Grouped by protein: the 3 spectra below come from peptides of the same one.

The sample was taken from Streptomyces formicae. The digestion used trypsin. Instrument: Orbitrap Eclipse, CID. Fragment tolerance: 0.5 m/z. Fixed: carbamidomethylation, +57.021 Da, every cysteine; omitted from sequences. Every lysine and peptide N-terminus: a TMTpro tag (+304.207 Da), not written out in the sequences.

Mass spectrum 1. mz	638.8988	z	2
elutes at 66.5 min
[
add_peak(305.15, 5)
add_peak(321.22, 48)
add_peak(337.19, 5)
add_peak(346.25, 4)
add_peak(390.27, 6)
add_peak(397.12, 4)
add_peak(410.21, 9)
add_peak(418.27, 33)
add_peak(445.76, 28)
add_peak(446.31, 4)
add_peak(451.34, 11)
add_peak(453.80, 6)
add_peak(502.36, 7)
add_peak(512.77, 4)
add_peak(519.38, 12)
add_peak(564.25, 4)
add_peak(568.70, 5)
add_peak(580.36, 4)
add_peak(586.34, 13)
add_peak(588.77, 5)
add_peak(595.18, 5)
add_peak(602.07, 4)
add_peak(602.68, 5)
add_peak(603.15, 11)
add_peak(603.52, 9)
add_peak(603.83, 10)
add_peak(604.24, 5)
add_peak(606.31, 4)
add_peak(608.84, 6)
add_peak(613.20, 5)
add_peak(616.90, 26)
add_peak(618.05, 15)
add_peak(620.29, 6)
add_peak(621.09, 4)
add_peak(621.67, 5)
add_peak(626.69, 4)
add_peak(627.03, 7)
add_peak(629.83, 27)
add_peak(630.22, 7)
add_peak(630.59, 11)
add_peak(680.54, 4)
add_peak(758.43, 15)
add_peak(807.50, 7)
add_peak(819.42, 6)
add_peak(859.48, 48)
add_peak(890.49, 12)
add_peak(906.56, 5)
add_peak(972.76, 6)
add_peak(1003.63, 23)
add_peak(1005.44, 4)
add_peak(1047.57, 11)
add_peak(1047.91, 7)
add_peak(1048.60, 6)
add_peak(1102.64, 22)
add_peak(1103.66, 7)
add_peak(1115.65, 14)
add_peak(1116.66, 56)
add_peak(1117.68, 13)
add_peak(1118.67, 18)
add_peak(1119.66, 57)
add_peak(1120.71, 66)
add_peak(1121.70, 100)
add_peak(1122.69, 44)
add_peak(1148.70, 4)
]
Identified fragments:
859.48 y8
418.27 b1
629.83 precursor-H2O++
1003.63 b7
1102.64 b8
758.43 y7
586.34 y5
890.49 b6
519.38 b2
1103.66 b8 isotope
620.29 b3
390.27 a1
819.42 b5
Best hit: LTTAQALVR, firm

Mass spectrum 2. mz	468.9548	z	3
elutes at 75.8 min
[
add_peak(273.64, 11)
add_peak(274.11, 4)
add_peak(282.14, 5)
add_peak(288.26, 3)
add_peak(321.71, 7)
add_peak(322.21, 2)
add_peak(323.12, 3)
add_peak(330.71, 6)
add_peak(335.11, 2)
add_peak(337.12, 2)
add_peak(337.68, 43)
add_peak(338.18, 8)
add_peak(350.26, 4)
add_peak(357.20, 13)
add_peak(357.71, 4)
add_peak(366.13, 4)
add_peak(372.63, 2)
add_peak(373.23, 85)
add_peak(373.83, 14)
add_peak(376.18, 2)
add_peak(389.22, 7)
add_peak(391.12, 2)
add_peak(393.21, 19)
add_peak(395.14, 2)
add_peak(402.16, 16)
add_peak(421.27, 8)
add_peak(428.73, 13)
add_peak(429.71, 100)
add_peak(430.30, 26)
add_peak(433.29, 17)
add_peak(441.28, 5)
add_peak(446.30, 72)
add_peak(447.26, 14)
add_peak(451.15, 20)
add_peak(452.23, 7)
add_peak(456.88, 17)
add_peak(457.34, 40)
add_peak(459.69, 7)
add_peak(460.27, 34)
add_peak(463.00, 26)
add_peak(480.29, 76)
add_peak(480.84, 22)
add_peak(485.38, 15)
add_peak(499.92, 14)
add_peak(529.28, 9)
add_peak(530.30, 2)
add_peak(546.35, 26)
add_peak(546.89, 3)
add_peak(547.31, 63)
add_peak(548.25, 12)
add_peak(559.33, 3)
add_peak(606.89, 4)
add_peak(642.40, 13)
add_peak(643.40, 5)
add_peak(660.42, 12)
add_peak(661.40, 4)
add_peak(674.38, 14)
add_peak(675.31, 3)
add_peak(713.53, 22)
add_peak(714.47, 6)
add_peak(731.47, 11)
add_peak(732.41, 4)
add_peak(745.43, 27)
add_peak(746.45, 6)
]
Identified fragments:
429.71 b6++
373.23 b5++
480.29 b7++
446.30 y4
547.31 y5
745.43 b5
463.00 precursor-H2O+++
546.35 b3
433.29 b2
499.92 b8-H2O++
447.26 y4 isotope
674.38 b4
642.40 y6-H2O
548.25 y5 isotope
660.42 y6
731.47 y7
529.28 y5-H2O or b3-NH3
389.22 y3
330.71 y6++
746.45 b5 isotope
661.40 y6 isotope
732.41 y7 isotope
274.11 y5++
288.26 y2
675.31 b4 isotope
559.33 b9++
376.18 b1
Best hit: AGLQALTGTLR, firm

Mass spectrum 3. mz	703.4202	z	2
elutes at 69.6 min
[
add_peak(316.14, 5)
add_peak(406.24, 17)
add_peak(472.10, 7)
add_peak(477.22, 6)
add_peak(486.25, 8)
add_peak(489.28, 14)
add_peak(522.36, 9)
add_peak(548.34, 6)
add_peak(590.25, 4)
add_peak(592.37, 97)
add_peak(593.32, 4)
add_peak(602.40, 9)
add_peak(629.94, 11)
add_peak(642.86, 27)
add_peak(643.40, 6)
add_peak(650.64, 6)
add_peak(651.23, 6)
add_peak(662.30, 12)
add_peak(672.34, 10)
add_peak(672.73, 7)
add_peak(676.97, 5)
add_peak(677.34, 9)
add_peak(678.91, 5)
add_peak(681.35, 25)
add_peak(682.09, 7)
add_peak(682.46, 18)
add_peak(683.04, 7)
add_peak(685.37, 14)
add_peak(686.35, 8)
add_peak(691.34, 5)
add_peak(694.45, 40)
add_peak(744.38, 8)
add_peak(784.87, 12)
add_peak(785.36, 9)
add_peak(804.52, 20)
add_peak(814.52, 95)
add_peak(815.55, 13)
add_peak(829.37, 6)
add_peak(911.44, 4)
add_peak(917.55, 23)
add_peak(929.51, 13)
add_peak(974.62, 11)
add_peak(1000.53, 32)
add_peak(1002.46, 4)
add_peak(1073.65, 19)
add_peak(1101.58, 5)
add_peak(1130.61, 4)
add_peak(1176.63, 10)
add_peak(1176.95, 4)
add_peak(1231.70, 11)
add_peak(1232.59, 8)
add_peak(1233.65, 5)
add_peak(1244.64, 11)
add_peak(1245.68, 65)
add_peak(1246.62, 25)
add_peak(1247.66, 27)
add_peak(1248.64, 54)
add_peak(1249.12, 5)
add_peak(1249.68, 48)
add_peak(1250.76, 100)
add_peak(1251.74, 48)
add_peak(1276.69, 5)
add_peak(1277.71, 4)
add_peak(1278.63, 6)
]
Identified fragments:
592.37 b3
814.52 y8
694.45 precursor-H2O++
1000.53 y10
917.55 b6
804.52 b5
1073.65 b8
406.24 b1
489.28 y5
929.51 y9
815.55 y8 isotope
1231.70 b10
974.62 b7
677.34 a4
602.40 y6
1232.59 b10 isotope
477.22 b2
316.14 y3-NH3
1130.61 b9
593.32 b3 isotope
911.44 y9-H2O
Best hit: TADLVIGVGTR, firm

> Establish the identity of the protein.
Epi-inositol hydrolase (KY5_2883c, A0A291Q849).

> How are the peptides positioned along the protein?
LTTAQALVR (14-22), TADLVIGVGTR (303-313), AGLQALTGTLR (356-366).

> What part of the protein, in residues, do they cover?
31 of its 632 residues (5%).